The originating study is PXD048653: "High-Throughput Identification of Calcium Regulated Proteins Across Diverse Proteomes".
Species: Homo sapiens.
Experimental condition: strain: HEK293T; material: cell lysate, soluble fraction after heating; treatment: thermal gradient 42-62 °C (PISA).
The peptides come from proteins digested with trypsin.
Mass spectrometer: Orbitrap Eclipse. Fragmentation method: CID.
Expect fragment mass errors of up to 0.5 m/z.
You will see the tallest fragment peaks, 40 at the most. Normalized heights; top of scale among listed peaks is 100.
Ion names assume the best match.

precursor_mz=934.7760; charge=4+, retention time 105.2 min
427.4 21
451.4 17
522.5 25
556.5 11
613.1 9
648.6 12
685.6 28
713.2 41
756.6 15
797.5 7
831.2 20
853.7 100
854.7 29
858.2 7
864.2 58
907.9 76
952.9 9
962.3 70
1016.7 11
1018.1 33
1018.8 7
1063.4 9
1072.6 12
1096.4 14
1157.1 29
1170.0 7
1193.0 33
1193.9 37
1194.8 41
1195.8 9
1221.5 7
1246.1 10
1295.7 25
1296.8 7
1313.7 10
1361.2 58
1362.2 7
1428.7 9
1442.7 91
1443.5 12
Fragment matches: {"y1 +K[TMTpro]": 451.4, "y2 +A": 522.5, "y3 +Y": 685.6, "y4 +A": 756.6, "y5(2+) +P": 427.4, "y6 +Y": 1016.7, "y18(2+)": 1157.1, "y19(2+) +E": 1221.5, "y21(2+) +LA": 1313.7, "y23(2+) +TE": 1428.7, "y23(3+)": 952.9, "b5(2+)": 556.5, "b6(2+) +L": 613.1, "b7(2+) +A": 648.6, "b8(2+) +E": 713.2, "b17(3+)": 797.5, "b18(2+) +T": 1246.1, "b18(3+)": 831.2, "b19(3+) +V": 864.2, "b20(2+) +M": 1361.2, "b20(3+)": 907.9, "b21(2+) +Y": 1442.7, "b21(3+)": 962.3, "b23(3+) +PA": 1018.1, "b24(3+) +Y": 1072.6, "b25(3+) +A": 1096.4, "y5 or a3": 853.7, "b19(2+) or b7": 1295.7}
What it could be:
  [TMTpro]-SGK[TMTpro]TELAEPIAIRPTSETVMYPAYAK[TMTpro] - 99%
Modified residues: a TMTpro tag on the N-terminus, a TMTpro tag on K3 and a TMTpro tag on K26; Elemental formula: C150[13C]21H278N34[15N]6O49S; Mass error: +0.3 ppm; Share of listed intensity explained: 80%; Bond coverage: 14 of 25; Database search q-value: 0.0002; Species: Homo sapiens; Measured neutral mass: 3735.075 Da; Order not fixed by the main ion series: S1-K3, T4-E5, P9-E17